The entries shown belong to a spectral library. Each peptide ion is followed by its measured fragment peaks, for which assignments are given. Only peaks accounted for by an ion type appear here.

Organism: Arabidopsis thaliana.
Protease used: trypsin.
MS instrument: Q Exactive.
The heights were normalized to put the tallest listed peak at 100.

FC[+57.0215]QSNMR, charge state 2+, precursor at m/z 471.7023
120.082 100 imm. F
133.044 6 imm. C(cam)
158.094 1 y1-NH3
175.120 12 y1
198.089 1 int QS-H2O
202.085 3 int SN
216.098 2 int QS
280.113 7 a2
289.098 4 int C[+57.0215]Q
289.134 3 y2-NH3
306.160 6 y2
308.107 10 b2
389.161 4 y6-H2O^2
389.656 4 y6-NH3^2
398.168 4 y6^2
403.179 3 y3-NH3
420.203 6 y3
490.212 1 y4-NH3
507.238 37 y4
617.286 11 y5-H2O
618.272 20 y5-NH3
635.296 77 y5
778.301 6 y6-NH3
795.329 37 y6
Estimated confidence: 0.99